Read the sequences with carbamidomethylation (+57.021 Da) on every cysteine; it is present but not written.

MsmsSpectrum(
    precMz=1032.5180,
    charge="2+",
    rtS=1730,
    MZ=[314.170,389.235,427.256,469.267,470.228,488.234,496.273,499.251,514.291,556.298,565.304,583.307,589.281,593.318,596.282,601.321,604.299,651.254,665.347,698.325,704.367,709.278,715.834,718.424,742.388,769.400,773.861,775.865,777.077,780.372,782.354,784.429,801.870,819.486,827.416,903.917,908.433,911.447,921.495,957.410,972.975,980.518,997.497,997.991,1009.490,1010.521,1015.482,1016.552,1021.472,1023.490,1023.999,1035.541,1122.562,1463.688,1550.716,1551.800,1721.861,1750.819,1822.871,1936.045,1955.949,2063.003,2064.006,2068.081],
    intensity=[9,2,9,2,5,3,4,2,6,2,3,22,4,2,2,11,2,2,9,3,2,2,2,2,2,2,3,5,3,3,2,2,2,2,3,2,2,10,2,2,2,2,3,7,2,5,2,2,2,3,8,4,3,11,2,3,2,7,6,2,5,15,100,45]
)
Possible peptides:
- ELALSSPEDLTQDFEELK (prob. 90%)
Modifications: none
Elemental formula: C90H142N20O35
Monoisotopic mass: 2062.9946 Da
Precursor error: +13.0 ppm
Protein match: Microtubule-associated protein 1A (Map1a, Q9QYR6)
Position in protein: 522-539
Observed mass: 2063.021 Da
Residues the ladder does not order: E1-L2, P7-E8, F14-E15, E16-K18
Peak annotations: y_3+ (389.235), y_5+ (665.347), y_6+ (780.372), y_7+ (908.433), y_8+ (1009.490), y_9+ (1122.562), y_12+ (1463.688), y_13+ (1550.716), y_13++ (775.865), y_15+ (1750.819), y_16++ (911.447), b_3+ (314.170), b_4+ (427.256), b_5+ (514.291), b_6+ (601.321), b_8+ (827.416), b_5-H2O+ (496.273), b_6-H2O+ (583.307), prec-H2O++ (1023.490), prec-NH3++ (1023.999), prec+ (2064.006)

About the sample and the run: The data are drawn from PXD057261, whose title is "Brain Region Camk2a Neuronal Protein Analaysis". The sample derives from Mus musculus. Sample conditions: extract: BONCAT-labelled protein enrichment (DBCO beads). Peptides were produced with trypsin as the protease. Data were collected on timsTOF Pro.